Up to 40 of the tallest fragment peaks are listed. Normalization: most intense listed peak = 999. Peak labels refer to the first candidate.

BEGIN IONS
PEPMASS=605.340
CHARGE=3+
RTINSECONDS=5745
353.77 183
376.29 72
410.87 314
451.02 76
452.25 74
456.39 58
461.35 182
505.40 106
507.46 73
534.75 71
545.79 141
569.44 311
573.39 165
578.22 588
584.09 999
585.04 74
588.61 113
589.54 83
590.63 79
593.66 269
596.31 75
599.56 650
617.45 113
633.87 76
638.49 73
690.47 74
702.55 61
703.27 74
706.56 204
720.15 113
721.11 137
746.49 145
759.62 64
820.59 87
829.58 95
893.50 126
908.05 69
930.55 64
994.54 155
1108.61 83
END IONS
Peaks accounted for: y_5 = 617.45, y_6 = 746.49, y_7 = 893.50, y_8 = 994.54, y_9 = 1108.61, b_2 = 456.39, b_3 = 569.44, b_4 = 706.56, b_4^2 = 353.77, b_5^2 = 410.87, b_6^2 = 461.35, b_7^2 = 534.75, y_9-18^2 = 545.79, b_9-18^2 = 633.87, b_10-18^2 = 690.47, b_5 or b_12^2 = 820.59
Top hit: [TMT6plex]-IILHNTM[Oxidation]ESLLER (prob. 0.99)
Theoretical neutral mass: 1812.9971 Da | Share of listed intensity explained: 35% | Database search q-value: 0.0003 | From protein: Synaptobrevin homolog YKT6 (YKT6, O15498) | Protein's organism: Homo sapiens | Observed mass: 1812.998 Da | Residues the ladder does not order: I1-I2, S9-R13

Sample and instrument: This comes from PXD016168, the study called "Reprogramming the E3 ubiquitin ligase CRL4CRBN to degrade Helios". Sample origin: Homo sapiens. Experimental condition: run type: fraction series; strain: Jurkat; material: cells; health: T-cell acute lymphoblastic leukemia cell line; time: 4 hours; tmt channels: vehicle (DMSO) x3, ALV1 1 µM, ALV2 1 µM; fraction: 12. Peptides were generated by digestion with trypsin. Mass spectrometer: Orbitrap Fusion Lumos. Fragmentation method: CID. The fragment scans are low resolution (about ±0.5 m/z).